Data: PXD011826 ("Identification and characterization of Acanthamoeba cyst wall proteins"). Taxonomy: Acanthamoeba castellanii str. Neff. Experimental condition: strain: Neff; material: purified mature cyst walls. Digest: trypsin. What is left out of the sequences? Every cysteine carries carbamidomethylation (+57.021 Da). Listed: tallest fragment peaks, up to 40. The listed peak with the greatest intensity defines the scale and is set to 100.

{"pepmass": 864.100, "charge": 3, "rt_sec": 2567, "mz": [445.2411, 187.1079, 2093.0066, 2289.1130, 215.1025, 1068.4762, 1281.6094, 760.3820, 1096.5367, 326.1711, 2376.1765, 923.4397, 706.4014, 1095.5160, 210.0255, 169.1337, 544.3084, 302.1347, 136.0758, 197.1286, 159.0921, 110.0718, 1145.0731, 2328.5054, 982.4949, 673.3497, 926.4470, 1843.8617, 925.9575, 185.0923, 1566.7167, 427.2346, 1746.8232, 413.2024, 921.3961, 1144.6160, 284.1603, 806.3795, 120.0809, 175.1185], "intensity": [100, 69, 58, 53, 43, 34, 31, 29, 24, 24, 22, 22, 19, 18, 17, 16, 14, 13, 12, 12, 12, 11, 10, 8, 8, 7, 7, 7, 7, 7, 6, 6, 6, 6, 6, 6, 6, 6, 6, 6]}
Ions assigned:
mz,ion
445.2411,y5
544.3084,y6
673.3497,y7
760.3820,y8
923.4397,y9
1095.5160,y11
1281.6094,y12
925.9575,y17²⁺
982.4949,y18²⁺
2093.0066,y19
1096.5367,y20²⁺
2289.1130,y21
1145.0731,y21²⁺
2376.1765,y22
215.1025,b2
302.1347,b3
427.2346,y5-H2O
1144.6160,b11-H2O
187.1079,a2
169.1337,internal PV-CO
185.0923,internal SP
197.1286,internal PV
284.1603,internal VSP
326.1711,internal PVE
413.2024,internal SPVE
110.0718,imm H
120.0809,imm F
136.0758,imm Y
159.0921,imm W
Proposed peptide: DVSPVEIALTHFWTAYSEVPSGGK (near certain)
Mods: none
Elemental formula: C119H176N28O37
Bonds covered: 13 of 23
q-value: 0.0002
Protein: Uncharacterized protein (ACA1_321030, L8GR48)
Position in protein: 141-164
Protein's organism: Acanthamoeba castellanii
Residues whose order the peaks leave open: D1-V2, A8-F12, T14-A15, P20-K24